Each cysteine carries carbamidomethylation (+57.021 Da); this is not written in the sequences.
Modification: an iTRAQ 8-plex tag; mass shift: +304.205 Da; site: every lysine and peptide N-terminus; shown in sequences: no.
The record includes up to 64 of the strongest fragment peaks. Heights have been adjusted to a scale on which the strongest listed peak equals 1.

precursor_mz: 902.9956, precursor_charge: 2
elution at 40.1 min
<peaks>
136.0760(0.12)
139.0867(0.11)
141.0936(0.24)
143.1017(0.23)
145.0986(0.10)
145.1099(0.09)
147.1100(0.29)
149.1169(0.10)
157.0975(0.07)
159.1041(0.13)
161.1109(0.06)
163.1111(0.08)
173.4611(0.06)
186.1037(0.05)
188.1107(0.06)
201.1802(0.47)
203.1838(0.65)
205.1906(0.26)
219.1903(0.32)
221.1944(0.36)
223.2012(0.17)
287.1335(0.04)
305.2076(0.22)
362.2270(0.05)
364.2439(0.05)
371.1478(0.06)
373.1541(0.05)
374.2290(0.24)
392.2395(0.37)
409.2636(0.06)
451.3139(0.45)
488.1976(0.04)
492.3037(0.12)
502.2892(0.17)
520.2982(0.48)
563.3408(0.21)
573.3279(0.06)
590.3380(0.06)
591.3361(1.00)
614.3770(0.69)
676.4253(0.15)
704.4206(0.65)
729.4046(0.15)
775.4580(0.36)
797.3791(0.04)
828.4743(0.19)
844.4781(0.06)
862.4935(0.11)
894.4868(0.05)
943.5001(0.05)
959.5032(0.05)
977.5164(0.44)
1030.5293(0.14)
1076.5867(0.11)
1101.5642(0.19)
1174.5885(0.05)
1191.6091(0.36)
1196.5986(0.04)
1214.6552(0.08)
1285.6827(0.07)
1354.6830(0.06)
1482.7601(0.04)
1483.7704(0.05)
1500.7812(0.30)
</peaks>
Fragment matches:
  451.3139 y1 +K
  614.3770 y2 +Y
  729.4046 y3 +D
  828.4743 y4 +V
  943.5001 y5 +D
  1030.5293 y6 +S
  1101.5642 y7 +A
  1214.6552 y8 +I
  1285.6827 y9 +A
  392.2395 b1 +S
  520.2982 b2 +Q
  591.3361 b3 +A
  704.4206 b4 +I
  775.4580 b5 +A
  862.4935 b6 +S
  977.5164 b7 +D
  1076.5867 b8 +V
  1191.6091 b9 +D
  1354.6830 b10 +Y
  502.2892 b2-H2O
  573.3279 b3-H2O
  844.4781 b6-H2O
  959.5032 b7-H2O
  1174.5885 b9-NH3
  364.2439 a1
  492.3037 a2
  563.3408 a3
  676.4253 a4
  894.4868 prec-NH3²⁺
  136.0760 imm Y
Peptide call: SQAIASDVDYK
ID confidence: 99%
Chemical formula: C65[13C]14H129N19[15N]2O26; Mass error: -3.4 ppm; Intensity explained: 58%; Neutral mass: 1803.977 Da

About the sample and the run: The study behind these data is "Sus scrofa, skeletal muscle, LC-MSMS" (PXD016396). Derived from Sus scrofa domesticus. Experimental condition: run type: fraction series; strain: Duroc x Landrace x Large White crossbred; material: longissimus dorsi skeletal muscle; multiplexed diets: control (1.31% lysine), lysine deficiency (0.83% lysine), lysine rescue, pooled reference; fraction: 8. Proteolysis: trypsin. Instrument: Orbitrap Fusion (fragmentation by HCD).